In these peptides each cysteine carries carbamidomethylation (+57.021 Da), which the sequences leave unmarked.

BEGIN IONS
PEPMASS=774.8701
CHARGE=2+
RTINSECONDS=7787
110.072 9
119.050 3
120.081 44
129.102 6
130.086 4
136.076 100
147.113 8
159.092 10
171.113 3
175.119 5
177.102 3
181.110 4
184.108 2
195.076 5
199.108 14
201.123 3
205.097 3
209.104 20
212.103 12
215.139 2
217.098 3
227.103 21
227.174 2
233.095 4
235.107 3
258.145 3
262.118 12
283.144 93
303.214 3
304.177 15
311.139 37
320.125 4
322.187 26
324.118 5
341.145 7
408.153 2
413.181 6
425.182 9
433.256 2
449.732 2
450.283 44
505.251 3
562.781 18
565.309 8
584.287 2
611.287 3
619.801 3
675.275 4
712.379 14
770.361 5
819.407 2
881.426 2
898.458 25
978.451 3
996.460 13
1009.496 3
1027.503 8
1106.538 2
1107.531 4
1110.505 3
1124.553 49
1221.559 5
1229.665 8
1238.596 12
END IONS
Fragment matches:
147.113 y(1)
303.214 y(2)
450.283 y(3)
565.309 y(4)
712.379 y(5)
898.458 y(6)
449.732 y(6)++
1027.503 y(7)
1124.553 y(8)
562.781 y(8)++
1238.596 y(9)
619.801 y(9)++
311.139 b(2)
425.182 b(3)
129.102 y(1)-H2O
130.086 y(1)-NH3
433.256 y(3)-NH3
881.426 y(6)-NH3
1009.496 y(7)-H2O
505.251 y(7)-H2O++
1106.538 y(8)-H2O
1107.531 y(8)-NH3
1221.559 y(9)-NH3
611.287 y(9)-NH3++
408.153 b(3)-NH3
283.144 a(2)
184.108 NP-CO internal
199.108 PE-CO internal
212.103 NP internal
227.103 PE internal
262.118 FN internal
304.177 FR internal
341.145 NPE internal
413.181 PEW internal
675.275 PEWFD internal
120.081 imm(F)
136.076 imm(Y)
159.092 imm(W)
Call: YFNPEWFDFRK
Certainty: 0.99
Not ruled out: none found
Formula: C77H97N17O18
Precursor error: +3.8 ppm
Explained intensity: 81%
Bond coverage: 9 of 10
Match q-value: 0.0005
Species: Caenorhabditis elegans
Observed mass: 1547.726 Da
Order taken from the database: Y1-F2

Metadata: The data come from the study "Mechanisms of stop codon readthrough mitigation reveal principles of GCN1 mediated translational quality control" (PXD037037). Organisms in this study: Caenorhabditis elegans and Homo sapiens. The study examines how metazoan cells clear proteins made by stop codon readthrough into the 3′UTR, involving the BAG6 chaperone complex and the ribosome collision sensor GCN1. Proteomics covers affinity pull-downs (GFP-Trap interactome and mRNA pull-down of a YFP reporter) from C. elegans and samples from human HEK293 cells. Protein cleavage by trypsin. Acquired on Q Exactive HF with HCD.